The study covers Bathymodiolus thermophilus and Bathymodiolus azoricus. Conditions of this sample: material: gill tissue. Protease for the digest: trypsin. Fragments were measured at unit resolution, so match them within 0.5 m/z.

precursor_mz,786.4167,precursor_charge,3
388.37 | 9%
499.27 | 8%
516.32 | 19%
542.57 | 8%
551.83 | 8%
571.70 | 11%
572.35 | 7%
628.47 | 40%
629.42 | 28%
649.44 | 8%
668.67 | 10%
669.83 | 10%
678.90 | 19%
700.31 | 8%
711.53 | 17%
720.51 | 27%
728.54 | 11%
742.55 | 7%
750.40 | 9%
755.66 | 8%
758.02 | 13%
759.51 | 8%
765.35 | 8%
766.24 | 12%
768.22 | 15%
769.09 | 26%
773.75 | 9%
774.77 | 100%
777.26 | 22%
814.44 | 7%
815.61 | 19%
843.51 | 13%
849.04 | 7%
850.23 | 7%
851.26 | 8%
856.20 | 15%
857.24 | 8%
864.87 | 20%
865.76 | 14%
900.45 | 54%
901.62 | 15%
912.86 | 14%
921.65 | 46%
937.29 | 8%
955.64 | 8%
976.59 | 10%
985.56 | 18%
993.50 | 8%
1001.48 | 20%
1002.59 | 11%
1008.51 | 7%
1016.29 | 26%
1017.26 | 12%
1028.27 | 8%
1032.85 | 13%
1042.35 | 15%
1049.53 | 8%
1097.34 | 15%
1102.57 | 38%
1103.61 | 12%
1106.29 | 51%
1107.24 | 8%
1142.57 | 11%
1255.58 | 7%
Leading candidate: VAHLEVTYDNITTGDVIQLQK
Assignment confidence: secure, 99%
Monoisotopic mass: 2356.2274 Da; Cleavages seen: 12 of 20; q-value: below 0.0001; Neutral mass: 2356.228 Da
Identified fragments: 516.32 = y4, 728.54 = y6, 843.51 = y7, 900.45 = y8, 1001.48 = y9, 1102.57 = y10, 551.83 = y10^2, 649.44 = b6, 750.40 = b7, 1142.57 = b10, 571.70 = b10^2, 1255.58 = b11, 628.47 = b11^2, 678.90 = b12^2, 758.02 = b14^2, 815.61 = b15^2, 864.87 = b16^2, 921.65 = b17^2, 985.56 = b18^2, 1106.29 = b20^2, 499.27 = y4-NH3, 669.83 = b12-H2O^2, 720.51 = b13-H2O^2, 976.59 = b18-H2O^2, 901.62 = y8 13C, 1002.59 = y9 13C, 1103.61 = y10 13C